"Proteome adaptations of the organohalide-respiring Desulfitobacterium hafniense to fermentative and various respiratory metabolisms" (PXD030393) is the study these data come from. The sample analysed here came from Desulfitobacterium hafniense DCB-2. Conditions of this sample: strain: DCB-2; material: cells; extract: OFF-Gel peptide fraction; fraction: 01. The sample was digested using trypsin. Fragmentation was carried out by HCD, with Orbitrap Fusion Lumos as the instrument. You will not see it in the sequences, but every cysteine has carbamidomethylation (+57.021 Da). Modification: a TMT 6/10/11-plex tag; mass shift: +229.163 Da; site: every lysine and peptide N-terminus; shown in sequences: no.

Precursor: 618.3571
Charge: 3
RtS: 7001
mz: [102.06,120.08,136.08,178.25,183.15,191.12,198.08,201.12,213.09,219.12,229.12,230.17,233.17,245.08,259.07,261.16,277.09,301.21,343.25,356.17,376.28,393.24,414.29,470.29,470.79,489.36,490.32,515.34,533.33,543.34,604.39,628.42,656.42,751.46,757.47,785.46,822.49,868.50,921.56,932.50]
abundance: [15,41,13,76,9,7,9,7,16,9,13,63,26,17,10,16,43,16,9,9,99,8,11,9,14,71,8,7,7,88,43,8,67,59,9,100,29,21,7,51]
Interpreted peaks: 376.28 y1 +K, 489.36 y2 +L, 604.39 y3 +D, 751.46 y4 +F, 822.49 y5 +A, 921.56 y6 +V, 301.21 b1 +A, 414.29 b2 +L, 543.34 b3 +E, 656.42 b4 +I, 785.46 b5 +E, 932.50 b6 +M(ox), 868.50 b6-CH4SO, 515.34 a3, 628.42 a4, 757.47 a5, 201.12 internal DL-CO, 229.12 internal DL, 259.07 internal EM(ox)-H2O, 277.09 internal EM(ox), 102.06 imm. E, 120.08 imm. F, 230.17 intact tag
Likeliest peptide: ALEIEM(ox)VAFDLK
P(correct): 0.99
Next best: none
Modifications: oxidation on M6; Molecular formula: C79[13C]8H143N15[15N]2O24S; Calculated monoisotopic mass: 1852.0422 Da; Error: +3.9 ppm; Explained intensity: 77%; Bonds covered: 11 of 11; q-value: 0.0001; Protein match: Chromosome partition protein Smc (smc, B8FRR8); Organism: Desulfitobacterium hafniense; Measured neutral mass: 1852.049 Da; Order taken from the database: none